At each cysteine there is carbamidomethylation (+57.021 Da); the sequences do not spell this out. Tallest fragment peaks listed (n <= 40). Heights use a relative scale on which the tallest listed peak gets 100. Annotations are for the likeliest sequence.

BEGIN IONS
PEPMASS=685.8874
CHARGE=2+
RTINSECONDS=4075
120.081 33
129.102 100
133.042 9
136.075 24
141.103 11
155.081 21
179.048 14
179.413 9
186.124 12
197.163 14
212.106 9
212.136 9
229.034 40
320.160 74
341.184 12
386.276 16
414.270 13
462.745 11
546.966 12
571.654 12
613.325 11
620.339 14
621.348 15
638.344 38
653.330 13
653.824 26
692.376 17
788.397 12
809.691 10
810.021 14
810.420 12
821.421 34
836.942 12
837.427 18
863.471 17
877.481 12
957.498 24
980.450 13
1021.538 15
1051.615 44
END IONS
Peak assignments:
* 320.160 = y3
* 957.498 = y9
* 414.270 = b4
* 810.420 = b8
* 1051.615 = b10
* 613.325 = y12-NH3 2+
* 386.276 = a4
* 341.184 = internal-PDK
* 120.081 = Imm-F
Candidates, best first:
- KATLPSPDKLPGF - 90%
Molecular formula: C64H103N15O18
Calculated mass: 1369.7606 Da
Cleavages seen: 3 of 12
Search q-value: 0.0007
Source protein: Ubiquitin-like modifier-activating enzyme 1 (UBA1, P22314)
Location: 830-842
Species: Homo sapiens
Stretches of unproven order: K1-L4, P5-D8, K9-L10, P11-F13

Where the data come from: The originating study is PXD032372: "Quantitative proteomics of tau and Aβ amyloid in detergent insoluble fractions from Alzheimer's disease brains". The sample was taken from Homo sapiens. The sample: material: frontal cortex; clinical group: Alzheimer's disease. enzyme=Lys-N. Precursors were fragmented using HCD; instrument: Orbitrap Eclipse.